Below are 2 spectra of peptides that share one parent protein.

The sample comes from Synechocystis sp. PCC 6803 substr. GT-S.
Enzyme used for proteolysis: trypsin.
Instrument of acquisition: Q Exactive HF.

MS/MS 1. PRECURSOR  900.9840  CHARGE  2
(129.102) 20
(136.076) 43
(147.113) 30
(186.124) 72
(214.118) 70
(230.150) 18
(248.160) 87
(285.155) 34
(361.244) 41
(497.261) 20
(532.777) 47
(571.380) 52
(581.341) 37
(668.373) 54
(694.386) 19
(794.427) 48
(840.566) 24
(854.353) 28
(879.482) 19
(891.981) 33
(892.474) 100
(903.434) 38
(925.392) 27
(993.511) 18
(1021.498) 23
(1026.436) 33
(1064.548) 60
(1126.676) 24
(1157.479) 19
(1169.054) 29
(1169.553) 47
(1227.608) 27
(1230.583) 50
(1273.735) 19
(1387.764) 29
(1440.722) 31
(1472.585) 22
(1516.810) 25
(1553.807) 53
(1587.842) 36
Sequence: NVAENFNGDRLPLLTK (prob. 0.99)
Peak labels:
precursor-NH3^2 892.474
y2 248.160
a2 186.124
b2 214.118
b14 1553.807
y5 571.380
b11 1230.583
y14^2 794.427
y3 361.244
y14 1587.842
b3 285.155
precursor-H2O^2 891.981
b13 1440.722
y1 147.113
y12 1387.764
y13 1516.810
y7 840.566
y1-H2O 129.102
y11 1273.735
y12^2 694.386
y2-H2O 230.150

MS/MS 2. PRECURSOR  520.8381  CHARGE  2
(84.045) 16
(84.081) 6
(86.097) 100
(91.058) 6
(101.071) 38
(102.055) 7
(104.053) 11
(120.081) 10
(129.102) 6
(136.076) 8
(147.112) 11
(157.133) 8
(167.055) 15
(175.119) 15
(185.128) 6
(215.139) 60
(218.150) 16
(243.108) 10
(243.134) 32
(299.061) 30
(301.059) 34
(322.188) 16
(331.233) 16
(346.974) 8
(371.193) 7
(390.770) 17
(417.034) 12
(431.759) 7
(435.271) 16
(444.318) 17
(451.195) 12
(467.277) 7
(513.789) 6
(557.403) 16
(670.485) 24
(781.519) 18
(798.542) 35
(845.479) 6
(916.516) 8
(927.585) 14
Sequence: LEQLLLLAK (prob. 0.99)
Peak labels:
imm L/I 86.097
a2 215.139
imm Q 101.071
y7 798.542
b2 243.134
y6 670.485
y7-NH3 781.519
y4 444.318
y2 218.150
imm E-H2O 84.045
y5 557.403
y3 331.233
y8 927.585
y1 147.112
int(LA-CO) 157.133
b3 371.193
imm E 102.055
y1-H2O 129.102
imm K-NH3 84.081
int(LA) 185.128

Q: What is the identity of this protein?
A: Uncharacterized protein sll1526 (sll1526, P74360).

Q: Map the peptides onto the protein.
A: LEQLLLLAK (439-447), NVAENFNGDRLPLLTK (487-502).

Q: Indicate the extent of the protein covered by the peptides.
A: 25 out of 506 residues (5%).